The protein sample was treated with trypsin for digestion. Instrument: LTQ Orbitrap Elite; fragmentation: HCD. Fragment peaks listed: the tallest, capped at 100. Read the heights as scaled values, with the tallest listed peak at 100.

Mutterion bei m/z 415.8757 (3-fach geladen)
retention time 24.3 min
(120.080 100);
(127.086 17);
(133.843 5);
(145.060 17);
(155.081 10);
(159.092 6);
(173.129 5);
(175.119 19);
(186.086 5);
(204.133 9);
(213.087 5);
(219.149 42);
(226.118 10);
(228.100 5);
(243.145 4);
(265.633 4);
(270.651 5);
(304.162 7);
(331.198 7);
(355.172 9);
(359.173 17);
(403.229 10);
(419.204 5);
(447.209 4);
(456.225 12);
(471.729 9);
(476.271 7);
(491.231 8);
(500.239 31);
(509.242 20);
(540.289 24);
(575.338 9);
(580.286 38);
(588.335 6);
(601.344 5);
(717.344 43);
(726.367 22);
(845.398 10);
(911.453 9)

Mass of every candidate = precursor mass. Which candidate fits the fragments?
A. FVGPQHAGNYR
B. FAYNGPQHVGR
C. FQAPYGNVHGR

Answer: A, FVGPQHAGNYR. For the b and y ions, the match counts are 9 for A, 1 for B and 1 for C.

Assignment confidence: 0.99
Assigned peaks:
mz,ion
120.080,immonium F
127.086,int GP-CO
155.081,int GP
175.119,y(1)
219.149,a(2)
226.118,int PQ
304.162,b(3)
359.173,y(6)²⁺
471.729,y(8)²⁺
491.231,y(4)-H2O
500.239,y(9)²⁺
509.242,y(4)
580.286,y(5)
717.344,y(6)
845.398,y(7)